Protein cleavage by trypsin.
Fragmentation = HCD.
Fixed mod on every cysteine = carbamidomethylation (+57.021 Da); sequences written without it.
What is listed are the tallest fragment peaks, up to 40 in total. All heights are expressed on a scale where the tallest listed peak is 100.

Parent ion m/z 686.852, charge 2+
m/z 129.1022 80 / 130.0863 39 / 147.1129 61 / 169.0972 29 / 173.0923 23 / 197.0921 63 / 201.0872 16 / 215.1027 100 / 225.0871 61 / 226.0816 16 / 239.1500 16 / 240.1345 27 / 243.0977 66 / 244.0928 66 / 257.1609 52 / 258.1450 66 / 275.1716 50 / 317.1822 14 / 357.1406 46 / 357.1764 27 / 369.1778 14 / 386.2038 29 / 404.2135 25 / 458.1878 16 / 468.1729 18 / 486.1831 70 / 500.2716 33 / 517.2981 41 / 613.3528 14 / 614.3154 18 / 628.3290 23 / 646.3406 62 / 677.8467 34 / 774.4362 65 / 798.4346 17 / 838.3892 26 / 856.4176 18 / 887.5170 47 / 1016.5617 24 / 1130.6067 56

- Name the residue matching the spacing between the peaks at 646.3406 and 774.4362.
  The match is lysine (K): gap 128.0956, residue mass 128.0950.

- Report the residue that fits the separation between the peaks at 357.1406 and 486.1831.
  The residue mass of glutamate (E) is 129.0426, which matches the gap of 129.0425.

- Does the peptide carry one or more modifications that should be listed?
  Yes. Modification entry: acetylation on the N-terminus.

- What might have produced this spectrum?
  1. (+42.01)-AENELKELEQK [secure, 99%]

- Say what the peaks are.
  y1 at 147.1129; y2 at 275.1716; y3 at 404.2135; y4 at 517.2981; y5 at 646.3406; y6 at 774.4362; y7 at 887.5170; y8 at 1016.5617; y9 at 1130.6067; b2 at 243.0977; b3 at 357.1406; b4 at 486.1831; y1-H2O at 129.1022; y1-NH3 at 130.0863; y2-H2O at 257.1609; y2-NH3 at 258.1450; y3-H2O at 386.2038; y4-NH3 at 500.2716; y5-H2O at 628.3290; b2-H2O at 225.0871; b4-H2O at 468.1729; b7-H2O at 838.3892; a2 at 215.1027; a4 at 458.1878; parent-H2O++ at 677.8467; int(EN-H2O) at 226.0816; int(EN) at 244.0928; int(NEL) at 357.1764

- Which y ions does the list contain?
  y1, y2, y3, y4, y5, y6, y7, y8 and y9.

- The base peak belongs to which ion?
  Assignment for m/z 215.1027: a2, i.e. the first 2 residues (AE), charge 1+, minus CO.